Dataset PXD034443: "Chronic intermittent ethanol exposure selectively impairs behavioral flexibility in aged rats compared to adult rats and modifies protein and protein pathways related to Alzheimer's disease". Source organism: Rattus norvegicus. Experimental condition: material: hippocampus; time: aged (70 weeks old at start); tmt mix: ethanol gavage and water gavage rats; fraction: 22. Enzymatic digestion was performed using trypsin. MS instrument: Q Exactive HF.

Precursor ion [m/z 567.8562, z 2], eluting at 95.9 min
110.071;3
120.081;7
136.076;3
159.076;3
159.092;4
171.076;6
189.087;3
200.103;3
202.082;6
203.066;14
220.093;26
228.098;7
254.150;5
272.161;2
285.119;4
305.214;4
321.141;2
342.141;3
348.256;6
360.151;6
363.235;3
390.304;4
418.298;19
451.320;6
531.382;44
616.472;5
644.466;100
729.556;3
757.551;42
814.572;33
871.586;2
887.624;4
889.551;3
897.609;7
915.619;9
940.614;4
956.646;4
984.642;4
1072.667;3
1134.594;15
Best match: (tmtpro)-LLLLGTSN (confidence 50%); alternatively (tmtpro)-LLILGTSN (confidence 50%)
These differ only by I and L, which have the same mass.
Measured neutral mass: 1133.698 Da
Peaks accounted for for the leading candidate: {"159.076": "internal-GT", "171.076": "internal-TS-H2O", "189.087": "internal-TS", "202.082": "y2-H2O", "203.066": "y2-NH3", "220.093": "y2", "254.150": "internal-LGT-H2O", "272.161": "internal-LGT", "305.214": "tag ion", "321.141": "y3", "360.151": "y4-H2O", "390.304": "a1", "418.298": "b1", "531.382": "b2", "616.472": "a3", "644.466": "b3", "729.556": "a4", "757.551": "b4", "814.572": "b5", "887.624": "a6", "897.609": "b6-H2O", "915.619": "b6", "984.642": "b7-H2O"}